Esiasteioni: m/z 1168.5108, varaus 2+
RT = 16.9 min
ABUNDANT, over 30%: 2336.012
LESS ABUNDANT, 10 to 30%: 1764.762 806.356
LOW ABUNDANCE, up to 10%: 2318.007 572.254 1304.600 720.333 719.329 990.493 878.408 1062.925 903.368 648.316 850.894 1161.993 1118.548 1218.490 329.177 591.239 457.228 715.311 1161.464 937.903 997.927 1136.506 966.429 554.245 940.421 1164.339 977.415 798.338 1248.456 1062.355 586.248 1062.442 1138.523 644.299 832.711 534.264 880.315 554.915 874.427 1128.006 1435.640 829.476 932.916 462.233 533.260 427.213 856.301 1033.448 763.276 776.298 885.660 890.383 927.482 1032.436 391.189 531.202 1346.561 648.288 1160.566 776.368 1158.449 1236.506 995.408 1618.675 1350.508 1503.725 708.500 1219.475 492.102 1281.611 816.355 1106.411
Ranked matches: {"LVEDDPM(+15.99)SEGEQIASADAASER": 0.99}
Mods: oxidation on M7
Formula: C93H150N26O42S
Theoretical neutral mass: 2335.0122 Da
Intensity explained: 60%
Source protein: Neurofilament heavy polypeptide isoform X1 (LOC104245078, A0A1U7Y487)
Location: 718-739
Order not shown by the fragments: L1-V2, P6-M7, G10-E11, I13-A14, S20-R22
Peak annotations: {"y3 +SER": 391.189, "y4 +A": 462.233, "y5 +A": 533.260, "y6 +D": 648.288, "y7 +A": 719.329, "y8 +S": 806.356, "y10 +IA": 990.493, "y11 +Q": 1118.548, "y13 +GE": 1304.600, "y17": 1764.762, "y18²⁺ +D": 940.421, "y19²⁺ +D": 997.927, "y20²⁺ +E": 1062.442, "b4": 457.228, "b5 +D": 572.254, "b7 +PM(+15.99)": 816.355, "b8 +S": 903.368, "b9 +E": 1032.436, "b11 +GE": 1218.490, "b12 +Q": 1346.561, "y13-NH3²⁺": 644.299, "b5-H2O": 554.245, "b7-H2O": 798.338, "parent": 2336.012, "b9 13C": 1033.448}

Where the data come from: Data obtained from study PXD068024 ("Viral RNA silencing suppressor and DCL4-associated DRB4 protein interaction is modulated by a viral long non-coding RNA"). Species: Nicotiana benthamiana. Sample conditions: material: leaf; treatment: TurboID-EYFP-p14 (bait); extract: streptavidin enrichment of biotinylated proteins; dose: 200 µM biotin; time: 40 h post-infiltration plus 6 h biotin; method: timsTOF Pro 2, DDA. Enzyme: trypsin.